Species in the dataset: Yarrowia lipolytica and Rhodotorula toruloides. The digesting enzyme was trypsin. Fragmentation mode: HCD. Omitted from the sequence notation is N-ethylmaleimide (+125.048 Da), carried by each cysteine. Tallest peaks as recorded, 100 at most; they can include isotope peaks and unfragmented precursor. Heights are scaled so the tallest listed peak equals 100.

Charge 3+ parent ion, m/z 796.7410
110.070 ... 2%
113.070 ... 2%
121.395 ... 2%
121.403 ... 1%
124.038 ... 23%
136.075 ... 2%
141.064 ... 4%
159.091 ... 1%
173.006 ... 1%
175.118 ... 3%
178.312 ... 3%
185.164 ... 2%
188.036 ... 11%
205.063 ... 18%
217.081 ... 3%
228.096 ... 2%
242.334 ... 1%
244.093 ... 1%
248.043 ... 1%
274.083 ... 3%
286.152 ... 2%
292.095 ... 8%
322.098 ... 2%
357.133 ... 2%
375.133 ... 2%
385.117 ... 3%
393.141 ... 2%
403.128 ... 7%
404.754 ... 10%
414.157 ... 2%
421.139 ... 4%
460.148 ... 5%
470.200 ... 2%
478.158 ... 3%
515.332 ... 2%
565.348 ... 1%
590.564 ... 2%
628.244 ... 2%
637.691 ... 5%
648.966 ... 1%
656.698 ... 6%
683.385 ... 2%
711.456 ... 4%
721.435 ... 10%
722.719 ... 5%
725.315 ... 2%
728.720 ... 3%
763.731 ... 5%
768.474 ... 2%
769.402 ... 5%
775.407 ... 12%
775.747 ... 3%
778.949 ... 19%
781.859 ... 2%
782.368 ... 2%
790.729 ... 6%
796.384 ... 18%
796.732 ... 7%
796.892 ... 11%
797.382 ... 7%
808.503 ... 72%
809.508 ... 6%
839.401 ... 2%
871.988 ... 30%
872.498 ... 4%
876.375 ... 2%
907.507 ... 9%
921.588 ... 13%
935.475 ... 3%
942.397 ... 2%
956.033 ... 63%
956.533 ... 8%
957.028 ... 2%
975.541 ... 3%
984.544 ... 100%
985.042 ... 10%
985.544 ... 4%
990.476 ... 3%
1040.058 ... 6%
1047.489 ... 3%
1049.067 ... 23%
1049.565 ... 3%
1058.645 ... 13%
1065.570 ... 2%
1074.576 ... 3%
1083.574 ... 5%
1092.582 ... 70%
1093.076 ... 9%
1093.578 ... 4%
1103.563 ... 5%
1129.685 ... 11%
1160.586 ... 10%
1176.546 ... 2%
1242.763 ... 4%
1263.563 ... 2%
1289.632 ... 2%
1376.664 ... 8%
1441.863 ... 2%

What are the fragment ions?
ion	m/z
imm(H)	110.070
b(2)-64	141.064
imm(W)	159.091
y(1)	175.118
b(2)	205.063
internal SE	217.081
b(3)-64	228.096
b(3)-18	274.083
y(2)-17	286.152
b(3)	292.095
a(4)	393.141
b(4)-18	403.128
y(7)^2	404.754
b(4)	421.139
b(5)-18	460.148
internal PAWD	470.200
b(5)	478.158
y(4)	515.332
y(10)^2	565.348
b(7)-18	628.244
y(6)	711.456
y(13)^2	721.435
b(14)-18^2	725.315
y(20)^3	728.720
precursor-64^3	775.407
precursor-64^3 isotope	775.747
y(14)^2	778.949
b(15)-18^2	781.859
y(7)	808.503
y(7) isotope	809.508
y(15)^2	871.988
y(16)^2	907.507
y(8)	921.588
y(17)^2	956.033
y(17)^2 isotope	956.533
y(17)^2 2nd isotope	957.028
y(18)-18^2	975.541
y(18)^2	984.544
y(18)^2 isotope	985.042
y(18)^2 2nd isotope	985.544
y(19)-18^2	1040.058
y(19)^2	1049.067
y(19)^2 isotope	1049.565
y(9)	1058.645
y(20)-18^2	1083.574
y(20)^2	1092.582
y(20)^2 isotope	1093.076
y(20)^2 2nd isotope	1093.578
y(10)	1129.685
y(11)	1242.763
y(13)	1441.863

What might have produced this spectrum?
- GM[Oxidation]SEGPAWDAQLAHLPPVIVQR (confident, 99%)